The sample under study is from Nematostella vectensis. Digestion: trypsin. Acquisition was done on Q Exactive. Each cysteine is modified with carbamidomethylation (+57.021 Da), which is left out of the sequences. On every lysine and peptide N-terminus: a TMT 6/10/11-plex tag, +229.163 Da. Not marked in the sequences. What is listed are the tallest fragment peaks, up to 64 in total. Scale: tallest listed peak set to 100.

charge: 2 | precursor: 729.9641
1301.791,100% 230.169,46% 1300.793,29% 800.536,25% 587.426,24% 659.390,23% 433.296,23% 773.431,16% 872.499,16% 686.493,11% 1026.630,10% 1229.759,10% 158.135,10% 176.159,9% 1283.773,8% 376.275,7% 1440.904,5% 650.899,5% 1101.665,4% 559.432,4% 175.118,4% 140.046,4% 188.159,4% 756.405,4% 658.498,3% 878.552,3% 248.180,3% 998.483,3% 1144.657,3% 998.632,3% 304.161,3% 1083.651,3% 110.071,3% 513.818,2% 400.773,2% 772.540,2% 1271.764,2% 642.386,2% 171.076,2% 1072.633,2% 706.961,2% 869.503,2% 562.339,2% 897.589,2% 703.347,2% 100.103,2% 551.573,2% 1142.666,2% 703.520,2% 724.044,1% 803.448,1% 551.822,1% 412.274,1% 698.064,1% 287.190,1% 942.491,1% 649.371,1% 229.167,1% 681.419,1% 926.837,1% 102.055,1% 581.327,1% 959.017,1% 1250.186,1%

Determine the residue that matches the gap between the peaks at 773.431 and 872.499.
For a gap of 99.068, the match is valine (V), with residue mass 99.068.

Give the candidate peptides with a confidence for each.
KVNPEGK [99%]

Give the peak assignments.
imm. E at 102.06, whole tag at 230.17, y1 at 376.28, y2 at 433.30, b5²⁺ at 513.82, a1 at 559.43, y3 at 562.34, b1 at 587.43, a2 at 658.50, y4 at 659.39, b2 at 686.49, y5-NH3 at 756.41, a3 at 772.54, y5 at 773.43, b3 at 800.54, y6 at 872.50, b4 at 897.59, a5 at 998.63, b5 at 1026.63, b6 at 1083.65

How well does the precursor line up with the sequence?
With a calculated m/z of 729.9660, the error comes to -2.6 ppm.